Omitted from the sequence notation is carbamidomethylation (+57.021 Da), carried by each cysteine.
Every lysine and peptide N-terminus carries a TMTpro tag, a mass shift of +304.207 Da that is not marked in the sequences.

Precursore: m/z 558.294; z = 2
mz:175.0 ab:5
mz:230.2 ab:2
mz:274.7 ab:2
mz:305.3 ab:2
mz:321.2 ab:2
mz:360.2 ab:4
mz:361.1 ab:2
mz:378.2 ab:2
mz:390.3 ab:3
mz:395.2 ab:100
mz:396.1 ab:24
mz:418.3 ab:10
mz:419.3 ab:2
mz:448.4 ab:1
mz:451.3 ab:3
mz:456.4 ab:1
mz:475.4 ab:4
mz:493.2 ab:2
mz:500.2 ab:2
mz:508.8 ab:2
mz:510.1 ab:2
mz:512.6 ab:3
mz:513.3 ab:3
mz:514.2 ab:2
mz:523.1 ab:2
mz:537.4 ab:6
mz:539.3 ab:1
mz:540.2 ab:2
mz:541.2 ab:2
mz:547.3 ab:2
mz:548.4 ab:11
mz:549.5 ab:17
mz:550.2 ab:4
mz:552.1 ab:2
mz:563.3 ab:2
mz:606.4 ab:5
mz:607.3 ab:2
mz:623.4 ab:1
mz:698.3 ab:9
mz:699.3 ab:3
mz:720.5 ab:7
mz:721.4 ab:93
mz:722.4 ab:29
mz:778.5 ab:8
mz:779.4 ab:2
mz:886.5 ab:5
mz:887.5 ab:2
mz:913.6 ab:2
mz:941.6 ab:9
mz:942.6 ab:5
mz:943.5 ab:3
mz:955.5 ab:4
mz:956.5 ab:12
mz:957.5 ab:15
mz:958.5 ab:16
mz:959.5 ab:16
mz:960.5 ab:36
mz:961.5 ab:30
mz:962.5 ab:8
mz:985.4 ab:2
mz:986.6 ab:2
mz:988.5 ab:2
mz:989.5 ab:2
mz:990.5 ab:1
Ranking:
* LGMDGYR, almost certain, 99%
Elemental formula: C42[13C]7H79N11[15N]2O14S; Monoisotopic mass: 1114.5766 Da; Cleavages seen: 6 of 6; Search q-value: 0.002; Residues the ladder does not order: none
What each peak is:
mz,ion
175.0,y1
390.3,a1
395.2,y3
396.1,y3 iso1
418.3,b1
419.3,b1 iso1
475.4,b2
549.5,precursor-H2O^2
606.4,b3
607.3,b3 iso1
698.3,y6
699.3,y6 iso1
721.4,b4
722.4,b4 iso1
778.5,b5
779.4,b5 iso1
941.6,b6
942.6,b6 iso1

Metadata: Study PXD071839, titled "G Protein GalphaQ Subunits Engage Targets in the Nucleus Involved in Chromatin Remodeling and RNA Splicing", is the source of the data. Taxonomy: Homo sapiens. Conditions of this sample: strain: HEK293A; material: cells; extract: streptavidin pulldown of biotinylated proteins; multiplexed conditions: Galphaq(Q209L)-TurboID, Galphaq(wild type)-TurboID, TurboID-CaaX control. Digested with trypsin. Acquired on Orbitrap Fusion with CID. Low-resolution MS/MS; allow 0.5 m/z on fragment masses.